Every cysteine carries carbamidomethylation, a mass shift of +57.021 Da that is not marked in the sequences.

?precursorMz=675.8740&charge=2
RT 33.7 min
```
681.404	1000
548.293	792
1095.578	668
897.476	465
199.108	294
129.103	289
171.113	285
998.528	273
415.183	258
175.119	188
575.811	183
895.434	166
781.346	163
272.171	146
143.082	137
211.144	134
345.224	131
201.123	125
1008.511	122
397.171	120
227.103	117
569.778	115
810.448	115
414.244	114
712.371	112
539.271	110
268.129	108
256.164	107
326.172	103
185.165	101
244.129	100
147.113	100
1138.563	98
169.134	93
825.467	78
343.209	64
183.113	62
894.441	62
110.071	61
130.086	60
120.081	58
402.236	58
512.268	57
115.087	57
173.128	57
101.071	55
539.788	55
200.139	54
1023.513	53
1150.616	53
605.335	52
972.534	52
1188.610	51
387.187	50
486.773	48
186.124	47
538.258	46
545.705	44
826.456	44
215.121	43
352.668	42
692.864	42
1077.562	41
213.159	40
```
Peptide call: AALPTSEPAVAAPR
Est. probability: 99%
Lower-ranked matches: n/a
Mods: none
Calculated mass: 1349.7303 Da
Share of listed intensity explained: 58%
Bonds covered: 10 of 13
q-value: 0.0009
From protein: 2-isopropylmalate synthase (leuA, Q0RDJ1)
Organism: Frankia alni
Order not fixed by the main ion series: P8-V10
Matched peaks: 115.087 [a2+]; 143.082 [b2+]; 171.113 [internal-AV]; 175.119 [y1+]; 199.108 [internal-PT]; 211.144 [internal-LP]; 227.103 [internal-EP]; 256.164 [b3+]; 272.171 [y2+]; 343.209 [y3+]; 414.244 [y4+]; 415.183 [internal-PTSE]; 548.293 [y11++]; 681.404 [y7+]; 810.448 [y8+]; 897.476 [y9+]; 998.528 [y10+]; 1077.562 [y11-H2O+]; 1095.578 [y11+]

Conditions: Sample organism: Frankia alni. Recorded for this sample: strain: ACN14a. Proteins were proteolysed with trypsin. The peptides were measured on Q Exactive HF.